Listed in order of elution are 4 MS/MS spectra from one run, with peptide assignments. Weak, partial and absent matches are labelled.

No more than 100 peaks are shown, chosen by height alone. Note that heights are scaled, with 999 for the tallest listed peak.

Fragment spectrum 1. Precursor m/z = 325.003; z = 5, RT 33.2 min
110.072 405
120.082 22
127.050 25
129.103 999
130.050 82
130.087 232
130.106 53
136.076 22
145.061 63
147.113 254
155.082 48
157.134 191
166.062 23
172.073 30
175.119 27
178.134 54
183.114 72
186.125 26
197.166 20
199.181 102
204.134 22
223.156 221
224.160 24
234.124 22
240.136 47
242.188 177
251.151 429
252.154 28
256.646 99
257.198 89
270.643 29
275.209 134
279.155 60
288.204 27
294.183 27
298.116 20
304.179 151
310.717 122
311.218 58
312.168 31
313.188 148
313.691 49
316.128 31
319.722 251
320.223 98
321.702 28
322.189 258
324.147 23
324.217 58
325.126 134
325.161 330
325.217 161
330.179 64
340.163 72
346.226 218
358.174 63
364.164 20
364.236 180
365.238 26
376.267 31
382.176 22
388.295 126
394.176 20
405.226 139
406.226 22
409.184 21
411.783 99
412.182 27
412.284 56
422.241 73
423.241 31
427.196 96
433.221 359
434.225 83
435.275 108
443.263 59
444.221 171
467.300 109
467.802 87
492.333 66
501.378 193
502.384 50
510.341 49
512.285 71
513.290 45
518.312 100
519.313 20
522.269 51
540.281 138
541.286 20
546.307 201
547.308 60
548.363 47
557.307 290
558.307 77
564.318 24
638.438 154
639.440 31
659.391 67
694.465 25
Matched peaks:
147.113,y_1
275.209,y_2
388.295,y_3
501.378,y_4
638.438,y_5
319.722,y_5++
376.267,y_6++
411.783,y_7++
242.188,b_2
443.263,b_5
557.307,b_6
279.155,b_6++
129.103,y_1-H2O
130.087,y_1-NH3
257.198,y_2-H2O
467.300,y_8-H2O++
540.281,b_6-NH3
270.643,b_6-NH3++
316.128,int GSGN
322.189,int AIH
330.179,int KGSG
364.236,int IHI
435.275,int AIHI
492.333,int HIIK
110.072,imm. H
130.106,y_1-H2O isotope
320.223,y_5++ isotope
365.238,int IHI isotope
412.284,y_7++ isotope
467.802,y_8-H2O++ isotope
502.384,y_4 isotope
541.286,b_6-NH3 isotope
558.307,b_6 isotope
639.440,y_5 isotope
Ranked matches:
- LKGSGNLEAIHIIKK: 99%
PTMs: none
Chemical formula: C73H129N21O20
From protein: T-complex protein 1 subunit beta (CCT2, P78371)
Protein positions: 190-204
Order not fixed by the main ion series: L1-K2, G3-G5, L7-E8

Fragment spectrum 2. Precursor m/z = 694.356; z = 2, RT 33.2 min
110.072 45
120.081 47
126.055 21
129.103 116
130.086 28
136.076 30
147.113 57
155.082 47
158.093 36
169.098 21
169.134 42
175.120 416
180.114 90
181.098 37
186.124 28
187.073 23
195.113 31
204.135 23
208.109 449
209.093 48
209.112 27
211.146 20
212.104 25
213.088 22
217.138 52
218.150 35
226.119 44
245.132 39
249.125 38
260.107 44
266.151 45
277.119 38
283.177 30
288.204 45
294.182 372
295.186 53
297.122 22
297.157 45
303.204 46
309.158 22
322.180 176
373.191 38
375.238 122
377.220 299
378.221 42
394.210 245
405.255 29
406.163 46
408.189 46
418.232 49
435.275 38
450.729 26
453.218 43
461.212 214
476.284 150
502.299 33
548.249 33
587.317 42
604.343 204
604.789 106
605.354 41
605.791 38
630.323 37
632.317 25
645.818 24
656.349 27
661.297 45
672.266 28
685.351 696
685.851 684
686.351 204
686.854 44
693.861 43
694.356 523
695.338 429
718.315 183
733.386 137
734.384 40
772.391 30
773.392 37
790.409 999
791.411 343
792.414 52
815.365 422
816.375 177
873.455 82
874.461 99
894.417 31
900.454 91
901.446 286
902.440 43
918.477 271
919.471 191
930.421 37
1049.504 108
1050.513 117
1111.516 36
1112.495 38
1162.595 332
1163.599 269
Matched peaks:
175.120,y_1
288.204,y_2
375.238,y_3
476.284,y_4
604.343,y_5
733.386,y_6
790.409,y_7
918.477,y_8
1049.504,y_9
1162.595,y_10
630.323,y_11++
226.119,b_2
158.093,y_1-NH3
587.317,y_5-NH3
772.391,y_7-H2O
900.454,y_8-H2O
901.446,y_8-NH3
450.729,y_8-H2O++
208.109,b_2-H2O
209.093,b_2-NH3
322.180,b_3-NH3
453.218,b_4-NH3
894.417,b_8-H2O
685.351,parent-H2O++
694.356,parent++
187.073,int GE
211.146,int PL
217.138,int LM-CO
245.132,int LM
260.107,int MQ
373.191,int LMQ
209.112,b_2-H2O isotope
685.851,parent-H2O++ isotope
686.351,parent-H2O++ 2nd isotope
686.854,parent-H2O++ 3rd isotope
734.384,y_6 isotope
791.411,y_7 isotope
792.414,y_7 2nd isotope
1050.513,y_9 isotope
1163.599,y_10 isotope
Ranked matches:
- QPLMQGEQTSIR: 99%
PTMs: none
Chemical formula: C57H98N18O20S
From protein: Kelch-like protein 34 (KLHL34, Q8N239)
Protein positions: 265-276
Order not fixed by the main ion series: none

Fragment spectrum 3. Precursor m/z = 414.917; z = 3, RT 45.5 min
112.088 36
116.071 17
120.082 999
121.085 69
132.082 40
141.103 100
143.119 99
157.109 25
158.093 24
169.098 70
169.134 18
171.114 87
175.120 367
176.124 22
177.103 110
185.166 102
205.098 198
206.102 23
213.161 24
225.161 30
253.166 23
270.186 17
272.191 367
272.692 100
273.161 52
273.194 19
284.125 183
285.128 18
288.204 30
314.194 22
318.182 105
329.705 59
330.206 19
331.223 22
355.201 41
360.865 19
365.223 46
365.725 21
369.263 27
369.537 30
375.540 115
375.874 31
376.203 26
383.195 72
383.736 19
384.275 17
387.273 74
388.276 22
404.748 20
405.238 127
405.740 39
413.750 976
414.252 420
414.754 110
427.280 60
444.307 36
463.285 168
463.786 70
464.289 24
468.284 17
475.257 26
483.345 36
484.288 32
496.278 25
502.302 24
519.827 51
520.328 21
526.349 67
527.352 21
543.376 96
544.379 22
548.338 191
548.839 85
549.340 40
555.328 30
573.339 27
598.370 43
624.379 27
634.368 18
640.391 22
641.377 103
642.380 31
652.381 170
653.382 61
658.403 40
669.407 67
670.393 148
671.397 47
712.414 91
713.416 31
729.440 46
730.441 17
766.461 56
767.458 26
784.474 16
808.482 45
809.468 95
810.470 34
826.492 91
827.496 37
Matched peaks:
175.120,y_1
331.223,y_2
444.307,y_3
543.376,y_4
272.191,y_4++
658.403,y_5
329.705,y_5++
729.440,y_6
365.223,y_6++
826.492,y_7
463.285,y_8++
519.827,y_9++
548.338,y_10++
205.098,b_2
318.182,b_3
157.109,y_1-H2O
158.093,y_1-NH3
314.194,y_2-NH3
427.280,y_3-NH3
526.349,y_4-NH3
640.391,y_5-H2O
641.377,y_5-NH3
712.414,y_6-NH3
808.482,y_7-H2O
809.468,y_7-NH3
404.748,y_7-H2O++
405.238,y_7-NH3++
177.103,a_2
141.103,int PA-CO
143.119,int GL-CO
169.098,int PA
171.114,int GL
185.166,int LV-CO
213.161,int LV
284.125,int PAD
369.263,int VLR
383.195,int VPAD
484.288,int DVLR
496.278,int PADVL
652.381,int PADVLR
112.088,imm. R-NH3
120.082,imm. F
121.085,imm. F isotope
176.124,y_1 isotope
206.102,b_2 isotope
272.692,y_4++ isotope
273.194,y_4++ 2nd isotope
285.128,int PAD isotope
330.206,y_5++ isotope
365.725,y_6++ isotope
405.740,y_7-NH3++ isotope
463.786,y_8++ isotope
464.289,y_8++ 2nd isotope
520.328,y_9++ isotope
527.352,y_4-NH3 isotope
544.379,y_4 isotope
548.839,y_10++ isotope
549.340,y_10++ 2nd isotope
642.380,y_5-NH3 isotope
653.382,int PADVLR isotope
713.416,y_6-NH3 isotope
730.441,y_6 isotope
810.470,y_7-NH3 isotope
827.496,y_7 isotope
Ranked matches:
- FGLVPADVLRR: 99%
PTMs: none
Chemical formula: C57H95N17O14
From protein: Kelch-like protein 34 (KLHL34, Q8N239)
Protein positions: 225-235
Order not fixed by the main ion series: none

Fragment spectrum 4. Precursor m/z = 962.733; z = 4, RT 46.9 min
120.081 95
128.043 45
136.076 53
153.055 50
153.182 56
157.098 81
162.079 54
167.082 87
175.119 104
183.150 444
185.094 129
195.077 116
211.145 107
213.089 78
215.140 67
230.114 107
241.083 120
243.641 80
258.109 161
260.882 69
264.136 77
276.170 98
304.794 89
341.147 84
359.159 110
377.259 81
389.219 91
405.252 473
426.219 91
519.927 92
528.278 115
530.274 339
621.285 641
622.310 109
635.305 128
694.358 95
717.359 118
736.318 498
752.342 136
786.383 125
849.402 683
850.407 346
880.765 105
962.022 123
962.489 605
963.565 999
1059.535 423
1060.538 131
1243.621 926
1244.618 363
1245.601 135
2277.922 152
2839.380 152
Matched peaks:
175.119,y_1
276.170,y_2
621.285,y_5
736.318,y_6
849.402,y_7
1059.535,y_9
530.274,y_9++
1243.621,y_11
622.310,y_11++
528.278,b_5
962.489,parent++++
157.098,int PS-CO
167.082,int PS-H2O
183.150,int PL-CO
185.094,int PS
211.145,int PL
230.114,int TQ
258.109,int QE
341.147,int QET-H2O
359.159,int QET
389.219,int PPPP
405.252,int PPPL
850.407,y_7 isotope
1060.538,y_9 isotope
1244.618,y_11 isotope
Ranked matches:
- ALDEVTSSQPPPLPPPPPPAQETQEPSPILDSEETR via the M+1 peak: 60%

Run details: The sample was obtained from Homo sapiens. Digestion: trypsin. Fragment ions were generated by HCD.